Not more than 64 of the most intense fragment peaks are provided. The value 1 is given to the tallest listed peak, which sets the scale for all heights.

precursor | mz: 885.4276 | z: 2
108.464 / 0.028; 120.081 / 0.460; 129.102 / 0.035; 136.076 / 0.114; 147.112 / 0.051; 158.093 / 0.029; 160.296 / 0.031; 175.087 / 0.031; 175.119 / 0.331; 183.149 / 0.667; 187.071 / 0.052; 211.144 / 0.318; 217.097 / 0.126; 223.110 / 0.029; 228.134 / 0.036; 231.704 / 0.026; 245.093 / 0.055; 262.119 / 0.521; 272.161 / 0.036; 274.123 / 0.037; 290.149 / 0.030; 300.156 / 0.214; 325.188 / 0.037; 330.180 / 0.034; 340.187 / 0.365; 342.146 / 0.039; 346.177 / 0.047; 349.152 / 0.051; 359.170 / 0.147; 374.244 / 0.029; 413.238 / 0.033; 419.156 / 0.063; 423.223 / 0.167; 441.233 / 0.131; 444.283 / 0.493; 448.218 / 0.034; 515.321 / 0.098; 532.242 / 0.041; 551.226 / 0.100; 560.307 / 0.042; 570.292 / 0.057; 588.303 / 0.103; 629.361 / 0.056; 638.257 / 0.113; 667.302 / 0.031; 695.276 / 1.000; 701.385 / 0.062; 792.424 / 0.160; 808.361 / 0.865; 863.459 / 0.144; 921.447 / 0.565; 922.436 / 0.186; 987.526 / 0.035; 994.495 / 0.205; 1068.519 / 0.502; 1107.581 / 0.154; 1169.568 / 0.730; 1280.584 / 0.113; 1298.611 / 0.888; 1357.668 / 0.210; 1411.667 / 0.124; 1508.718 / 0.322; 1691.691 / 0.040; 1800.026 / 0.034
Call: FNPIETFLLGSCASDR
Posterior probability: 99%
PTMs: none
Monoisotopic mass: 1768.8454 Da
Precursor mass error: -2.7 ppm
Matched intensity: 73%
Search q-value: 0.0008
Source protein: DDB1- and CUL4-associated factor 13 (DCAF13, Q9NV06)
Position in protein: 204-219
Organism: Homo sapiens
Observed mass: 1768.841 Da
Order not shown by the fragments: F1-N2, A13-S14
Explained peaks:
m/z 175.12: y1
m/z 290.15: y2
m/z 448.22: y4
m/z 551.23: y5
m/z 638.26: y6
m/z 695.28: y7
m/z 808.36: y8
m/z 921.45: y9
m/z 1068.52: y10
m/z 1169.57: y11
m/z 1298.61: y12
m/z 1411.67: y13
m/z 1508.72: y14
m/z 262.12: b2
m/z 359.17: b3
m/z 158.09: y1-17
m/z 1280.58: y12-18
m/z 245.09: b2-17
m/z 342.15: b3-17
m/z 183.15: internal PI-28
m/z 211.14: internal PI
m/z 325.19: internal NPI
m/z 340.19: internal PIE
m/z 374.24: internal FLL
m/z 441.23: internal PIET
m/z 588.30: internal PIETF
m/z 701.39: internal PIETFL
m/z 120.08: imm F

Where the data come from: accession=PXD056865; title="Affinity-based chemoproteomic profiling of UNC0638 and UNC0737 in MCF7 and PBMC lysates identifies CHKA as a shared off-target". Species sampled: Homo sapiens. Sample conditions: strain: MCF7; material: whole cell lysate; extract: affinity pull-down on immobilised UNC0965 (biotinylated UNC0638). Digestion enzyme: trypsin. Spectra from Q Exactive. Processing: isotope clusters collapsed and converted to charge 1; other peaks left as measured.